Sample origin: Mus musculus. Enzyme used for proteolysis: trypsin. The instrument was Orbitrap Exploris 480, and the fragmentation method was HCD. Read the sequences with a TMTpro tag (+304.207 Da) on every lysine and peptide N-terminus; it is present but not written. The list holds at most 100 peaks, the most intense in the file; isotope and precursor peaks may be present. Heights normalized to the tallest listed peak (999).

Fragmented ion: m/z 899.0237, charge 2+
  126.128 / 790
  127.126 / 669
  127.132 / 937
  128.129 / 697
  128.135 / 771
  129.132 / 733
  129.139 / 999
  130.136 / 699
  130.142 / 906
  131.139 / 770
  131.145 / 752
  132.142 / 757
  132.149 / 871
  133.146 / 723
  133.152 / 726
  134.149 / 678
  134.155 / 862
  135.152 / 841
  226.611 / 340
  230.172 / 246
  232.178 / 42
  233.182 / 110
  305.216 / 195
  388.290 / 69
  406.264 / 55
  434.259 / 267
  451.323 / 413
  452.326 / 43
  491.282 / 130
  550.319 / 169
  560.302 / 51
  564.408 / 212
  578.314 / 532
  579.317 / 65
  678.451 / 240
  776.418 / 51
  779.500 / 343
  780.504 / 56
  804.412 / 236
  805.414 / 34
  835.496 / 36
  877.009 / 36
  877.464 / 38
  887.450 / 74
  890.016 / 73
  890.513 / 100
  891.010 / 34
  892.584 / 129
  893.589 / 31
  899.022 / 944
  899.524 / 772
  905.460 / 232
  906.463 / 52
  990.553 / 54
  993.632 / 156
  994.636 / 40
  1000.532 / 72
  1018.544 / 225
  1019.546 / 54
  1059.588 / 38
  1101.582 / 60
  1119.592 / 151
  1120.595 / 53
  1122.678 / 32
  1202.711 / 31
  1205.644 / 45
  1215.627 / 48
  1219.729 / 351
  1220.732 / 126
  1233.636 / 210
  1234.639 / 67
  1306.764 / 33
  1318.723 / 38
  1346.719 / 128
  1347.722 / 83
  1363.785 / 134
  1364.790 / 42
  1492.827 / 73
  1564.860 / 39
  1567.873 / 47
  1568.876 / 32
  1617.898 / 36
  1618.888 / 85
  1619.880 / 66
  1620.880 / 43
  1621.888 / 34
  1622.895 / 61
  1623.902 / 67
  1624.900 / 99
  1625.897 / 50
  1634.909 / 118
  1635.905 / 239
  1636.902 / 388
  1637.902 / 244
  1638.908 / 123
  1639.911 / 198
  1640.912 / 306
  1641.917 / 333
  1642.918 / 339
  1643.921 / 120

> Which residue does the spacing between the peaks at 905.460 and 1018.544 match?
The residue mass of leucine or isoleucine (L/I) is 113.084, which matches the gap of 113.084.

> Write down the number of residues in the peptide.
Peptide length = 11 residues.

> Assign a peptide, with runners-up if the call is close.
EGSPETLTNLK, very strong

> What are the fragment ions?
- 451.323: y1
- 564.408: y2
- 678.451: y3
- 779.500: y4
- 892.584: y5
- 993.632: y6
- 1122.678: y7
- 1219.729: y8
- 1306.764: y9
- 1363.785: y10
- 434.259: b1
- 491.282: b2
- 578.314: b3
- 804.412: b5
- 905.460: b6
- 1018.544: b7
- 1119.592: b8
- 1233.636: b9
- 1346.719: b10
- 1202.711: y8-NH3
- 560.302: b3-H2O
- 887.450: b6-H2O
- 1000.532: b7-H2O
- 1101.582: b8-H2O
- 1215.627: b9-H2O
- 406.264: a1
- 550.319: a3
- 776.418: a5
- 877.464: a6
- 990.553: a7
- 1205.644: a9
- 1318.723: a10
- 890.016: precursor-H2O^2
- 890.513: precursor-NH3^2
- 899.022: precursor^2
- 305.216: cleaved tag
- 126.128: reporter ion
- 127.126: reporter ion
- 127.132: reporter ion
- 128.129: reporter ion
- 128.135: reporter ion
- 129.132: reporter ion
- 129.139: reporter ion
- 130.136: reporter ion
- 130.142: reporter ion
- 131.139: reporter ion
- 131.145: reporter ion
- 132.142: reporter ion
- 132.149: reporter ion
- 133.146: reporter ion
- 133.152: reporter ion
- 134.149: reporter ion
- 134.155: reporter ion
- 135.152: reporter ion
- 452.326: y1 M+1
- 579.317: b3 M+1
- 780.504: y4 M+1
- 805.414: b5 M+1
- 891.010: precursor-NH3^2 M+1
- 893.589: y5 M+1
- 899.524: precursor^2 M+1
- 906.463: b6 M+1
- 994.636: y6 M+1
- 1019.546: b7 M+1
- 1120.595: b8 M+1
- 1220.732: y8 M+1
- 1234.639: b9 M+1
- 1347.722: b10 M+1
- 1364.790: y10 M+1

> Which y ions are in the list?
y1, y2, y3, y4, y5, y6, y7, y8, y9 and y10.

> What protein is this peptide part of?
Very-long-chain (3R)-3-hydroxyacyl-CoA dehydratase 3 (Hacd3, Q8K2C9), residues 136 to 146.

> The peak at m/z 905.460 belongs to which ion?
Peak m/z 905.460 -> b6: the first 6 residues (EGSPET), charge 1+.